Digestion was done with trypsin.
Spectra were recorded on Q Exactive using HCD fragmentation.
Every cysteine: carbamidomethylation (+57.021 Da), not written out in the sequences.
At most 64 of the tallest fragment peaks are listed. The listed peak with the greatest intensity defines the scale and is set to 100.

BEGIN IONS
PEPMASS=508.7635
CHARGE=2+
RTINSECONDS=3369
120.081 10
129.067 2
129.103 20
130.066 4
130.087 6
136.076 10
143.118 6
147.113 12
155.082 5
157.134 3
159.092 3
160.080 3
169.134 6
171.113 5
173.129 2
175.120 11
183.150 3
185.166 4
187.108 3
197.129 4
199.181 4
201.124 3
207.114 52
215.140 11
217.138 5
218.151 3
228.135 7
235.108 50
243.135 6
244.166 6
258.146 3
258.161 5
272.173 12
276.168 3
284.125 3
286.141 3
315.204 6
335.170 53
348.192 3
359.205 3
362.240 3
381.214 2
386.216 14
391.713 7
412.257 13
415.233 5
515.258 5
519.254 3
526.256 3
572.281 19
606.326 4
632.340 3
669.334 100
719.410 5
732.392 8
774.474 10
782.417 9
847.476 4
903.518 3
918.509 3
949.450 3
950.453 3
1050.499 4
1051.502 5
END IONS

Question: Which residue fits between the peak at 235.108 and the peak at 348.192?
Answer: The peaks are 113.084 apart, matching leucine or isoleucine (L/I) with residue mass 113.084.

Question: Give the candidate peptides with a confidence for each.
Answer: SFLPGEGPGR
How sure: 99%

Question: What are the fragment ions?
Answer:
669.334 y7
335.170 y7^2
207.114 a2
235.108 b2
572.281 y6
386.216 y4
175.120 y1
120.081 imm. F
782.417 y8
391.713 y8^2
515.258 y5
155.082 internal-PG
415.233 internal-FLPG
348.192 b3
284.125 internal-PGE

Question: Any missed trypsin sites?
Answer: There are none.

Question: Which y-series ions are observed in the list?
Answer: y1, y4, y5, y6, y7 and y8.

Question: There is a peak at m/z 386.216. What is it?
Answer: m/z: 386.216 | Ion: y4 | Description: the last 4 residues (GPGR), charge 1+

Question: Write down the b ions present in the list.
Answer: b2 and b3.